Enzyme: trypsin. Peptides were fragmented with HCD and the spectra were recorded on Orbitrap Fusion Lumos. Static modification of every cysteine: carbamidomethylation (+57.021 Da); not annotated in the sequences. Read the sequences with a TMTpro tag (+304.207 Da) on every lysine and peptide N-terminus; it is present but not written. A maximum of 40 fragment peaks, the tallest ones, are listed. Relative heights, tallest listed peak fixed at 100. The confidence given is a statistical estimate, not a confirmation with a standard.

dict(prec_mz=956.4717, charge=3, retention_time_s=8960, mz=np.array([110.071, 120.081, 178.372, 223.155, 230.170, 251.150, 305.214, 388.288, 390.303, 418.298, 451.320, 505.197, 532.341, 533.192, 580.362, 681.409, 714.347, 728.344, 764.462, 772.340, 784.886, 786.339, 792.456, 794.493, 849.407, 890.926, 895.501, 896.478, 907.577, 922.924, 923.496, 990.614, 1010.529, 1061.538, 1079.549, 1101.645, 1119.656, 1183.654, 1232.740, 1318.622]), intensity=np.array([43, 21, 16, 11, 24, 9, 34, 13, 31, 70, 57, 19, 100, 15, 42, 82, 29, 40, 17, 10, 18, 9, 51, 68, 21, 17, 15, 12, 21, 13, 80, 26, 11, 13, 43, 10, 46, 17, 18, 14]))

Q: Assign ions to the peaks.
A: 451.320 = y1+ | 580.362 = y2+ | 681.409 = y3+ | 794.493 = y4+ | 907.577 = y5+ | 1183.654 = y7+ | 418.298 = b1+ | 532.341 = b2+ | 792.456 = b4+ | 923.496 = b5+ | 1010.529 = b6+ | 786.339 = b10++ | 990.614 = y6-CH4SO+ | 1119.656 = y7-CH4SO+ | 1232.740 = y8-CH4SO+ | 1079.549 = b7-H3PO4+ | 390.303 = a1+ | 764.462 = a4+ | 895.501 = a5+ | 223.155 = int. HI-CO | 251.150 = int. HI | 110.071 = imm H | 305.214 = cleaved tag

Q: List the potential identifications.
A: INPYMSS[+79.9663]PCHIEM[+15.9949]ILTEK
Posterior probability: 98%

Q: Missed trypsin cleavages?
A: No.

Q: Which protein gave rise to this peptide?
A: Large ribosomal subunit protein uL22 (Rpl17, Q9CPR4), residues 136 to 153 (shared; other genes: 1).

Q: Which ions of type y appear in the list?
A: y1, y2, y3, y4, y5 and y7.

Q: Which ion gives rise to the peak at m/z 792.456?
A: The ion b4+ gives the peak at m/z 792.456; it corresponds to the first 4 residues (INPY), charge 1+.